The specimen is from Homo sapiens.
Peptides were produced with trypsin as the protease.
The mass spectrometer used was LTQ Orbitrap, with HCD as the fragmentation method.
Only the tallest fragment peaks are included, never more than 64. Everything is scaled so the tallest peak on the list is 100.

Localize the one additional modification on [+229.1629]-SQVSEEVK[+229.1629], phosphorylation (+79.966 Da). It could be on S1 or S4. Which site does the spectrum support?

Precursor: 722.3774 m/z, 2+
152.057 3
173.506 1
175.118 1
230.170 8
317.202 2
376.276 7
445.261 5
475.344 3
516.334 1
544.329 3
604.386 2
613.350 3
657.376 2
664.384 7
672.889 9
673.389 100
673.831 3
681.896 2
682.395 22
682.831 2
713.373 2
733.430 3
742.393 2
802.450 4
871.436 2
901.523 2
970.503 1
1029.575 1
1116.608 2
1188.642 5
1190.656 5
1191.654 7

Supporting ion data: b1 at 317.202, b2 at 445.261 and b3 at 544.329. Fit: S4, not S1. S4 is the site: [+229.1629]-SQVS[+79.9663]EEVK[+229.1629].

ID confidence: very high
Assigned peaks: intact tag at 230.170 | b1 at 317.202 | y1 at 376.276 | b2 at 445.261 | y2 at 475.344 | a3 at 516.334 | b3 at 544.329 | y3 at 604.386 | b4-H3PO4 at 613.350 | p-H3PO4(2+) at 673.389 | p-H2O(2+) at 713.373 | y4 at 733.430 | b5-H3PO4 at 742.393 | y5-H3PO4 at 802.450 | b6-H3PO4 at 871.436 | y6-H3PO4 at 901.523 | b7-H3PO4 at 970.503 | y7-H3PO4 at 1029.575